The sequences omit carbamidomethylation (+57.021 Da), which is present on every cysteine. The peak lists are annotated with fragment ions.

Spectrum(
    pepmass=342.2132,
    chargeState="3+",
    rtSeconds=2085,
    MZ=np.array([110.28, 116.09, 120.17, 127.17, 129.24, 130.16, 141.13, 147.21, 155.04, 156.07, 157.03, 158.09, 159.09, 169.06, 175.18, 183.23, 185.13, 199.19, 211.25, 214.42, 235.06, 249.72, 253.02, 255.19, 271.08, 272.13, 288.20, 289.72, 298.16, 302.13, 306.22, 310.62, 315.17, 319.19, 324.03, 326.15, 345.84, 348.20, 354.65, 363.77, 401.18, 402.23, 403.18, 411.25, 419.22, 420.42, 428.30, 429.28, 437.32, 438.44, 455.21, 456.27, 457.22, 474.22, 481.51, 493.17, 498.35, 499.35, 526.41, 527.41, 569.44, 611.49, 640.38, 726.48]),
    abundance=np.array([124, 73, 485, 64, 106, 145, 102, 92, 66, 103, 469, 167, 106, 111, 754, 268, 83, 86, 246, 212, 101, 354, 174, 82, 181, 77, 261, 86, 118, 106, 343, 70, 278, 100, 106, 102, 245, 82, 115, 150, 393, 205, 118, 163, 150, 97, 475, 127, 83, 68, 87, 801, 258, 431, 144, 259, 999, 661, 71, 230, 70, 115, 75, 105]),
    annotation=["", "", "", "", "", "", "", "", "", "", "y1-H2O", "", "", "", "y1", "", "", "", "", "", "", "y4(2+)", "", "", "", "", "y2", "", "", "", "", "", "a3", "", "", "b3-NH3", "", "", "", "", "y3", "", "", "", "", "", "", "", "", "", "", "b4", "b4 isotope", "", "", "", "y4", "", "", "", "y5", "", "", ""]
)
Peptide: RGEIAPLLR
Est. probability: 99%
Mass error: -1.1 ppm; Matched intensity: 36%; Bond coverage: 5 of 8; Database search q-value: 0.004; Protein's organism: Methylorubrum extorquens

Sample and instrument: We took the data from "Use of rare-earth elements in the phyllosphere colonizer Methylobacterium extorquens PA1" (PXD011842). This one is from Methylorubrum extorquens PA1. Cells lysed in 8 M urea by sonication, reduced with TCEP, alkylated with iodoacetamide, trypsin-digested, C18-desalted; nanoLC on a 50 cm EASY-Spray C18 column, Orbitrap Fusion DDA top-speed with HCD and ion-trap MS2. Protease used: trypsin. Instrument: Orbitrap Fusion (fragmentation by HCD). The fragment scans are low resolution (about ±0.5 m/z).